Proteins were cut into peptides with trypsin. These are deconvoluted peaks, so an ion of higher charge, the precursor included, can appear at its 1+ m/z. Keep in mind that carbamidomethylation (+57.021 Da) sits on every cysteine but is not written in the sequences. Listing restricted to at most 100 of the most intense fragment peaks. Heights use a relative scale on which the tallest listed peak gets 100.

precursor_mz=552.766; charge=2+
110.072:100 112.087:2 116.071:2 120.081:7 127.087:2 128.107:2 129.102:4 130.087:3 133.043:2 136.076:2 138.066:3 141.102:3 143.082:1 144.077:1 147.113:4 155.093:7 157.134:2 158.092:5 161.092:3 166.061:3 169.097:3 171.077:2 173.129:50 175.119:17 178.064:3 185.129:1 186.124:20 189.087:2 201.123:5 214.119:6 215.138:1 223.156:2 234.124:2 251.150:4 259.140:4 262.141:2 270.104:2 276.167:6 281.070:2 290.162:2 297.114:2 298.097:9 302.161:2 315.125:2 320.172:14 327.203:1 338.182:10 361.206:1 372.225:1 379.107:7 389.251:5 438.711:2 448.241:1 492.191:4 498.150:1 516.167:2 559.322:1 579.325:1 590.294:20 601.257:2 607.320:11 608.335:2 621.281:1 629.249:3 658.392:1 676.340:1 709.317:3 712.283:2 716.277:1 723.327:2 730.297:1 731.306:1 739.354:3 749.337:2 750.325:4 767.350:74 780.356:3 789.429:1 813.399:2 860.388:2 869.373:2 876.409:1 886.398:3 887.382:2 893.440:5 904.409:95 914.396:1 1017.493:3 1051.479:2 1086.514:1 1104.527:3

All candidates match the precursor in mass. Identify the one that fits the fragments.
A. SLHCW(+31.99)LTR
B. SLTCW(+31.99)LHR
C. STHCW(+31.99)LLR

Result: A, SLHCW(+31.99)LTR. b and y ions with a match: 10 for A, 4 for B and 3 for C.

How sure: 0.90
Interpreted peaks: 175.119 y1, 276.167 y2, 389.251 y3, 607.320 y4, 767.350 y5, 904.409 y6, 1017.493 y7, 201.123 b2, 338.182 b3, 716.277 b5, 158.092 y1-17, 259.140 y2-17, 372.225 y3-17, 590.294 y4-17, 749.337 y5-18, 750.325 y5-17, 886.398 y6-18, 887.382 y6-17, 320.172 b3-18, 173.129 a2, 1104.527 precursor, 215.138 internal LT, 223.156 internal LH-28, 251.150 internal LH, 270.104 internal HC-28, 298.097 internal HC, 379.107 internal CW(+31.99), 492.191 internal CW(+31.99)L, 516.167 internal HCW(+31.99), 629.249 internal LHCW(+31.99), 110.072 imm(H), 112.087 imm(R-17), 133.043 imm(C(cam))